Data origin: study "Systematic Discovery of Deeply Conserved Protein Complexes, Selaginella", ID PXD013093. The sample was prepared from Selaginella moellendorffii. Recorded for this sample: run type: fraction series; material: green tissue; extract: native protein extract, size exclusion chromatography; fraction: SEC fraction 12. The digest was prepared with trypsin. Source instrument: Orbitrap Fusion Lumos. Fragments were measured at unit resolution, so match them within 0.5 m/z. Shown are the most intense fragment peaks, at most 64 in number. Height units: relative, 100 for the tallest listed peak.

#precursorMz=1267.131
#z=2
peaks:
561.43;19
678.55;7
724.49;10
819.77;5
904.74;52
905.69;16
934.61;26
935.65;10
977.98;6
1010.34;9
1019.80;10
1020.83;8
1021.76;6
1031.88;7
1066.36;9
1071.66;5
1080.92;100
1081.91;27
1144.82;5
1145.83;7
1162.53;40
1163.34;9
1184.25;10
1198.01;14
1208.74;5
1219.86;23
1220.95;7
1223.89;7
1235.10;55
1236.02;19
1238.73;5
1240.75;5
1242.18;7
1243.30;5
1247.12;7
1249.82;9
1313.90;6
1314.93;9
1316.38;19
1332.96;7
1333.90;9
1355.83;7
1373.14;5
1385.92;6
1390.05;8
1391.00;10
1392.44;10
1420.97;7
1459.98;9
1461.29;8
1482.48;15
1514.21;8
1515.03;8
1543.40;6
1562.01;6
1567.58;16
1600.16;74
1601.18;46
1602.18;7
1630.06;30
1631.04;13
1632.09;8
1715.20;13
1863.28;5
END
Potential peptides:
- PIYPGGSFDPLGLAEDPEAFAELK, 0.99
Mods: none; Explained intensity: 56%; Neutral mass: 2532.247 Da; Residues the ladder does not order: P1-I2, P4-F8, P17-E18, A19-K24
Fragment matches: y6 (678.55) | b8 (819.77) | y8 (904.74) | y8 13C (905.69) | b9 (934.61) | b9 13C (935.65) | y9 (1019.80) | y9 13C (1020.83) | b10 (1031.88) | y21++ (1080.92) | b11 (1144.82) | y22++ (1162.53) | y11 (1219.86) | y11 13C (1220.95) | b13 (1314.93) | y12 (1332.96) | b14 (1385.92) | y13 (1390.05) | b15 (1515.03) | y15 (1600.16) | y15 13C (1601.18) | b16 (1630.06) | b16 13C (1631.04) | y16 (1715.20)